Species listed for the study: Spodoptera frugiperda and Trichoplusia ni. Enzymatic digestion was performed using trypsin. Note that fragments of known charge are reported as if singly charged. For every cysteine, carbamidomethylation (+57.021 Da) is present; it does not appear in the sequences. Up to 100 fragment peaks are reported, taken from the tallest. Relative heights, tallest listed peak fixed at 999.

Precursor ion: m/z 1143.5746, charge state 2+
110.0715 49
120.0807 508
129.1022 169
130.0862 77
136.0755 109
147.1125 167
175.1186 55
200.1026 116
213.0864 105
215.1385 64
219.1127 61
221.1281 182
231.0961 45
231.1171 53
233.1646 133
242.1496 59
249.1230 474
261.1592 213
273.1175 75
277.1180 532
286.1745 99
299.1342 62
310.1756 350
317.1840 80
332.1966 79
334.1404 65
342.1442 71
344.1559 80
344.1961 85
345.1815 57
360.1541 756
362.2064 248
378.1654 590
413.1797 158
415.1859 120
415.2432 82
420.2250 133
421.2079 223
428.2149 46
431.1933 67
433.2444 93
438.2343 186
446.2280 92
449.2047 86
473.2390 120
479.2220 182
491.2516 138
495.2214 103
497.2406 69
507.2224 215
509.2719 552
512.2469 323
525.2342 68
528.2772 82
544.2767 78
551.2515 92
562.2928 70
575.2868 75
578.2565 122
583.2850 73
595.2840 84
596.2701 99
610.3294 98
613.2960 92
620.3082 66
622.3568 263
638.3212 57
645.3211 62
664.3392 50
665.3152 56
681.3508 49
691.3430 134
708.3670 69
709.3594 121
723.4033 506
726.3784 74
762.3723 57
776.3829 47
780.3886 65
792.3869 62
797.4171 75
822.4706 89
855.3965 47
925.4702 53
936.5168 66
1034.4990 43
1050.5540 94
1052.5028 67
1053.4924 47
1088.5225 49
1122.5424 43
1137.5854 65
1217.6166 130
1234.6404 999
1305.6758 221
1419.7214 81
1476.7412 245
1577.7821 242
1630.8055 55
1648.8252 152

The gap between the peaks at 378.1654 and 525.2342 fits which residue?
They sit 147.0688 apart, and that matches phenylalanine (F) (residue mass 147.0684).

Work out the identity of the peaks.
120.0807 is F immonium; 129.1022 is y1-H2O; 130.0862 is y1-NH3; 136.0755 is Y immonium; 147.1125 is y1; 200.1026 is int AQ; 213.0864 is int ET-H2O; 215.1385 is int TL; 231.0961 is int ET; 233.1646 is int FL-CO; 249.1230 is a2; 261.1592 is int FL; 273.1175 is int TGN; 277.1180 is b2; 286.1745 is int LAT; 299.1342 is int PSN; 310.1756 is y2; 332.1966 is int FLA; 344.1559 is int ATGN; 344.1961 is int TFL-H2O; 360.1541 is b3-H2O; 362.2064 is int TFL; 378.1654 is b3; 413.1797 is int PSNN; 420.2250 is y3-H2O; 421.2079 is y3-NH3; 433.2444 is int TFLA; 438.2343 is y3; 491.2516 is int ETFL; 497.2406 is a4; 507.2224 is b4-H2O; 509.2719 is y4; 512.2469 is int PSNNV; 525.2342 is b4; 613.2960 is int PSNNVT; 620.3082 is b5-H2O; 622.3568 is y5; 638.3212 is b5; 691.3430 is b6-H2O; 709.3594 is b6; 723.4033 is y6; 780.3886 is y15-H2O^2+; 792.3869 is b7-H2O; 822.4706 is y7; 936.5168 is y8; 1034.4990 is b10-H2O; 1050.5540 is y9; 1052.5028 is b10; 1137.5854 is y10; 1217.6166 is y11-NH3; 1234.6404 is y11; 1305.6758 is y12; 1419.7214 is y13; 1476.7412 is y14; 1577.7821 is y15; 1630.8055 is y16-H2O; 1648.8252 is y16

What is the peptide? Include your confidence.
1. FETFLATGNAPSNNVTLAQYK 0.99

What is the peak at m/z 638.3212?
m/z 638.3212 is labelled b5, which refers to the first 5 residues (FETFL), charge 1+.